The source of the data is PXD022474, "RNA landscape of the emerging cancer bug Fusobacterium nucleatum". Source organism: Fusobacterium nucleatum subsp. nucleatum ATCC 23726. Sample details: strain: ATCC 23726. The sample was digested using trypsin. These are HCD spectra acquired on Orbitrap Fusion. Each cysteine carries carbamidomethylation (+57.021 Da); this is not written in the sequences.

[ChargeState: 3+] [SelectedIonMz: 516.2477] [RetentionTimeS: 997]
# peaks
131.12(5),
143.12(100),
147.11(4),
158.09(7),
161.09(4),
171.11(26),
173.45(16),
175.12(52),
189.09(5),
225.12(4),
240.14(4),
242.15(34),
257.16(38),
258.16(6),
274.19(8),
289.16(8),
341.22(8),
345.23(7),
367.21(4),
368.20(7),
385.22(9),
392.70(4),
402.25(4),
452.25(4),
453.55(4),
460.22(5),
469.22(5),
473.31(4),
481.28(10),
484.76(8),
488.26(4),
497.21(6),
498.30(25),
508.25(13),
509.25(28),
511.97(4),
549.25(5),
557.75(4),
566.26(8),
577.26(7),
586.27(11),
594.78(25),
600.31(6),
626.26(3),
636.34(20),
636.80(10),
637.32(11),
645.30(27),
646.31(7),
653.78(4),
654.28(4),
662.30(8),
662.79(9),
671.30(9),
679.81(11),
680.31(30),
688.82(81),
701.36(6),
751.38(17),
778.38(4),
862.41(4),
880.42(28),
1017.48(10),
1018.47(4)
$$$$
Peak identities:
- 175.12: y1
- 345.23: y3
- 508.25: y4
- 636.34: y5
- 751.38: y6
- 880.42: y7
- 1017.48: y8
- 509.25: y8 2+
- 566.26: y9 2+
- 594.78: y10 2+
- 645.30: y11 2+
- 688.82: y12 2+
- 171.11: b2
- 158.09: y1-NH3
- 862.41: y7-H2O
- 557.75: y9-NH3 2+
- 586.27: y10-NH3 2+
- 636.80: y11-NH3 2+
- 679.81: y12-H2O 2+
- 680.31: y12-NH3 2+
- 240.14: b3-H2O
- 143.12: a2
- 161.09: int(ST-CO)
- 189.09: int(ST)
Putative peptide: GLSTGNHEDKM(+31.99)GIR
Conf.: 0.90
Modified residues: dioxidation on M11; Molecular formula: C61H103N21O24S; Theoretical neutral mass: 1545.7206 Da; Mass error: +0.5 ppm; Intensity explained: 62%; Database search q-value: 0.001; Neutral mass: 1545.721 Da; Order not shown by the fragments: G1-L2, G12-I13